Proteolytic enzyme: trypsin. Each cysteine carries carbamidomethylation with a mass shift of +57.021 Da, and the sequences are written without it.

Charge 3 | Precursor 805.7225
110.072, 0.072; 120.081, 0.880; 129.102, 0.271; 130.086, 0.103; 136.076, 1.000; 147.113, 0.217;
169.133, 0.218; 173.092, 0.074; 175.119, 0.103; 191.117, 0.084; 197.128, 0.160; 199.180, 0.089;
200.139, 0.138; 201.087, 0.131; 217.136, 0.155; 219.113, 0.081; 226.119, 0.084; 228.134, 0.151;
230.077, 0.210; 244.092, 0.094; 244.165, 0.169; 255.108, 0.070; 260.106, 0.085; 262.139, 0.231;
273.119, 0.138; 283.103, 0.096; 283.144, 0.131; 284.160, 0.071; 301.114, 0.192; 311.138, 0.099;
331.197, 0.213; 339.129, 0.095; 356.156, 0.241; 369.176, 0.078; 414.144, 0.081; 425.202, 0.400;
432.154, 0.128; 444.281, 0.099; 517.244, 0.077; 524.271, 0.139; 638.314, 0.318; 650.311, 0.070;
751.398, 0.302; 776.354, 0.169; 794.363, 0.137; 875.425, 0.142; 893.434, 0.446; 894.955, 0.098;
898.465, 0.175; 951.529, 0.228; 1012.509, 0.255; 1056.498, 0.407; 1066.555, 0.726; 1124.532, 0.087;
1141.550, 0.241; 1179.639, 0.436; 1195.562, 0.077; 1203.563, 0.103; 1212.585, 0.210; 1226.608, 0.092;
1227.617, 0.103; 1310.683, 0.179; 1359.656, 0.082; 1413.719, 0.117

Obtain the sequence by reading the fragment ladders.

The 3+ precursor ion, m/z 805.7225, has neutral mass 2414.146 Da.

y ions: C-terminus first, starting mass water plus a proton (19.018):
y1 147.113: +128.095 = K
y2 262.139: +115.026 = D
y3 425.202: +163.063 = Y
y4 524.271: +99.069 = V
y5 638.314: +114.043 = N
y6 751.398: +113.084 = L/I
y7 898.465: +147.067 = F
y8 1012.509: +114.044 = N
y9 1141.550: +129.041 = E
y10 1212.585: +71.035 = A
y11 1359.656: +147.071 = F
Last y ion to MH+: 1055.50 = unidentified residues

b series, read from the N-terminus, starting from a proton (1.007):
b 650.311: +649.304 = unidentified residues
b 794.363: +144.052 = a gap consistent with G + S
b 893.434: +99.071 = V
b 1056.498: +163.064 = Y
b 1203.563: +147.065 = F

The steps fix [649.304 Da][144.052 Da]VYFAENFLNVYDK, where a mass stands for residues that they leave open. Mass does not tell L from I, so L stands for either.

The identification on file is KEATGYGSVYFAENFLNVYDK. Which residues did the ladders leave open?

649.304 = KEATGY (calculated 649.307)
144.052 = GS (calculated 144.053)
Peptide mass: 2414.143 Da (calculated).

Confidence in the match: 99%
Explained peaks:
- y1, 147.113
- y2, 262.139
- y3, 425.202
- y4, 524.271
- y5, 638.314
- y6, 751.398
- y7, 898.465
- y8, 1012.509
- y9, 1141.550
- y10, 1212.585
- y11, 1359.656
- b6, 650.311
- b8, 794.363
- b9, 893.434
- b10, 1056.498
- b11, 1203.563
- y1-H2O, 129.102
- y1-NH3, 130.086
- y9-NH3, 1124.532
- y10-NH3, 1195.562
- b8-H2O, 776.354
- b9-H2O, 875.425
- int(AT), 173.092
- int(FA-CO), 191.117
- int(LN-CO), 200.139
- int(EA), 201.087
- int(FA), 219.113
- int(LN), 228.134
- int(EN), 244.092
- int(YF-CO), 283.144
- int(YF), 311.138
- Imm-F, 120.081
- Imm-Y, 136.076